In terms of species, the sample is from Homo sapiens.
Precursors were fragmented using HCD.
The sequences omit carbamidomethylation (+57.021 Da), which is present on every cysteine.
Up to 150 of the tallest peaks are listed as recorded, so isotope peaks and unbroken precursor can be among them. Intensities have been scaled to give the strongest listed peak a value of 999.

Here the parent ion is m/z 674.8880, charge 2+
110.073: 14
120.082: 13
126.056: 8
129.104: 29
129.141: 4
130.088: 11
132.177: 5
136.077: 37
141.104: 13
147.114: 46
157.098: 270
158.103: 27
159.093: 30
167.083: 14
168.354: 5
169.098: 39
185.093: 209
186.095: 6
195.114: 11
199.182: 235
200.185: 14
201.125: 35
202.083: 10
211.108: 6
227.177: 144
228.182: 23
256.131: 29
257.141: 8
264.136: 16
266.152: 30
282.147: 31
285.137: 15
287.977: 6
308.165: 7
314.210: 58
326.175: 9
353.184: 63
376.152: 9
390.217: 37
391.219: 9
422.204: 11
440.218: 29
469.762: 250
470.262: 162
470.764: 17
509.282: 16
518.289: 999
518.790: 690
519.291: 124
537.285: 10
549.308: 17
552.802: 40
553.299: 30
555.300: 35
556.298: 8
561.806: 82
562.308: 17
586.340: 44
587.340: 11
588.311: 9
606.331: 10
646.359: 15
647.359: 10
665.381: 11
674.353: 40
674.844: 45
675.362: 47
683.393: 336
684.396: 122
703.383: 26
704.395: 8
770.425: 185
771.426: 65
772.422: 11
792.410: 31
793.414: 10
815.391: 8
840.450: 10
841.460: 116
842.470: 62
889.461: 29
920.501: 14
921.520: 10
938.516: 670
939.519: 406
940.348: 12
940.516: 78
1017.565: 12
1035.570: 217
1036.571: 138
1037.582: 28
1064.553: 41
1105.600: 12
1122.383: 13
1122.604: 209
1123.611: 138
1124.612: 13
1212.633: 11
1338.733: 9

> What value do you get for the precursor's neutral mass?
Using (m/z − 1.00728) × 2, the mass is 1347.761 Da.

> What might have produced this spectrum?
1) LISPPASPPVGWK: confident

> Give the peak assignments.
129.104 is y1-H2O; 130.088 is y1-NH3; 141.104 is int. PA-CO; 147.114 is y1; 157.098 is int. VG; 158.103 is int. VG isotope; 159.093 is W immonium; 167.083 is int. SP-H2O; 169.098 is int. PA; 185.093 is int. SP; 186.095 is int. SP isotope; 195.114 is int. PP; 199.182 is a2; 200.185 is a2 isotope; 201.125 is int. IS; 227.177 is b2; 228.182 is b2 isotope; 256.131 is int. PAS; 264.136 is int. SPP-H2O; 266.152 is int. PPA; 282.147 is int. SPP; 314.210 is b3; 353.184 is int. SPPA; 390.217 is y3; 391.219 is y3 isotope; 469.762 is y9++; 470.262 is y9++ isotope; 470.764 is y9++ 2nd isotope; 509.282 is y10-H2O++; 518.289 is y10++; 518.790 is y10++ isotope; 519.291 is y10++ 2nd isotope; 537.285 is int. PPVGW; 549.308 is int. PASPPV; 552.802 is y11-H2O++; 553.299 is y11-H2O++ isotope; 561.806 is y11++; 562.308 is y11++ isotope; 586.340 is y5; 587.340 is y5 isotope; 683.393 is y6; 684.396 is y6 isotope; 770.425 is y7; 771.426 is y7 isotope; 841.460 is y8; 842.470 is y8 isotope; 920.501 is y9-H2O; 938.516 is y9; 939.519 is y9 isotope; 940.516 is y9 2nd isotope; 1017.565 is y10-H2O; 1035.570 is y10; 1036.571 is y10 isotope; 1037.582 is y10 2nd isotope; 1122.604 is y11; 1123.611 is y11 isotope; 1124.612 is y11 2nd isotope

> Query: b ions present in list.
b2 and b3.

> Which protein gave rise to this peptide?
Calcipressin-1 (RCAN1, P53805), residues 161 to 173 (shared; other genes: 1).